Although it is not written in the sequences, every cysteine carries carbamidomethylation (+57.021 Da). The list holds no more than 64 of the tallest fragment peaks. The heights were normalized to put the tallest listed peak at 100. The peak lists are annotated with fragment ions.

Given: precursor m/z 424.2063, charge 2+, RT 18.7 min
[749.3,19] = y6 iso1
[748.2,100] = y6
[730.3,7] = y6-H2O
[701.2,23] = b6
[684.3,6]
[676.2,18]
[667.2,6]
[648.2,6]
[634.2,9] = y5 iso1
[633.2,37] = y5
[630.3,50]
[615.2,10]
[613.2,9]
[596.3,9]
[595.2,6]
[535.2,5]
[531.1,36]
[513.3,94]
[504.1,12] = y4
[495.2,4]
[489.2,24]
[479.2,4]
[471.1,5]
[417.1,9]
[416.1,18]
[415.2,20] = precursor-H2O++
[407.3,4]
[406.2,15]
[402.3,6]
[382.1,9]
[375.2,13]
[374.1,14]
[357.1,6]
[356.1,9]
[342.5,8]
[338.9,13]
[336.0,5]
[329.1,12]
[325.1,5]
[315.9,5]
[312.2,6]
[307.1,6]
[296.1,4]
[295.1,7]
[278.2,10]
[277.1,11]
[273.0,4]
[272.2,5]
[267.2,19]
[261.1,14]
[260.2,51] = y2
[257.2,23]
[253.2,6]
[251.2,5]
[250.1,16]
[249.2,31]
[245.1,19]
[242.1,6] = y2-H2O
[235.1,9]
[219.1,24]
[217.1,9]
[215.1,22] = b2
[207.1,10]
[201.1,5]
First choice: VDEEDLK (confident)
Modified residues: none; Formula: C35H58N8O16; Precursor error: +1.1 ppm; Explained intensity: 31%; Cleavages seen: 5 of 6; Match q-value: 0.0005; From protein: Uncharacterized protein YvgK (yvgK, O32207); Measured neutral mass: 846.398 Da

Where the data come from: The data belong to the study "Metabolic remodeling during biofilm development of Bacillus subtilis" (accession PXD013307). The sample comes from Bacillus subtilis subsp. subtilis NCIB 3610 = ATCC 6051 = DSM 10. The sample: strain: NCIB 3610; material: pellicle biofilm cells; time: 32 h. Peptides were produced with trypsin as the protease. Peptide fragmentation: HCD. Fragment masses are of low resolution, good to about 0.5 m/z.